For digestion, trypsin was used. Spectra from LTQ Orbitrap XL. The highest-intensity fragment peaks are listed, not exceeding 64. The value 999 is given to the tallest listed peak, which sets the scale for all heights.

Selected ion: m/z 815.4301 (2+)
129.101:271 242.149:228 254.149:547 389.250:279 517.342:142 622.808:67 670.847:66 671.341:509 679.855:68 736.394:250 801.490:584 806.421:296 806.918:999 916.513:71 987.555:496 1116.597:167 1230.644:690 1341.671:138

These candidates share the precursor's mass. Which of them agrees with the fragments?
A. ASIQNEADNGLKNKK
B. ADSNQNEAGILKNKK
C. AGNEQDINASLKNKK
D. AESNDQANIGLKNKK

A (ASIQNEADNGLKNKK). The b and y ion matches total 9 for A, 2 for B, 2 for C and 2 for D.

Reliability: very high, 99%
Peak annotations: y3+ at 389.250, y4+ at 517.342, y7+ at 801.490, y8+ at 916.513, y9+ at 987.555, y10+ at 1116.597, y11+ at 1230.644, y12++ at 679.855, y13++ at 736.394, y1-H2O+ at 129.101, y12-NH3+ at 1341.671, y12-H2O++ at 670.847, y12-NH3++ at 671.341, b3-H2O+ at 254.149, prec-H2O++ at 806.421, prec-NH3++ at 806.918, IQ internal at 242.149